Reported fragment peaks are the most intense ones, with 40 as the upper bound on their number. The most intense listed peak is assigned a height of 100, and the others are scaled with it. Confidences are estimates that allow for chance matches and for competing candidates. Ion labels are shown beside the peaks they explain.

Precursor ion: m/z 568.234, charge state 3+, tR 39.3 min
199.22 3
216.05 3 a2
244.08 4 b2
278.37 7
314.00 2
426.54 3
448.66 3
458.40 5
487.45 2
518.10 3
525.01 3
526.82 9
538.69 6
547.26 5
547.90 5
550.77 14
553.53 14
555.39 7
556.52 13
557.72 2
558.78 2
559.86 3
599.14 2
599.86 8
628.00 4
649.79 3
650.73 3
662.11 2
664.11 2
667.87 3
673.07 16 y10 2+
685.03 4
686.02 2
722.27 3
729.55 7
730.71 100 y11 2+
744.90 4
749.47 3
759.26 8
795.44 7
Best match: [Carbamidomethyl]-GEDFYC[Carbamidomethyl]VTC[Carbamidomethyl]HETK
Estimated confidence: long shot
Other possibilities: GE[Carbamidomethyl]DFYC[Carbamidomethyl]VTC[Carbamidomethyl]HETK - long shot
The peaks do not settle the modification site.
Precursor neutral mass: 1701.680 Da

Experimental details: Sample organism: Mus musculus. Digestion protease: trypsin. Which instrument and fragmentation? LTQ Orbitrap Elite and CID. Low-resolution MS/MS; allow 0.5 m/z on fragment masses.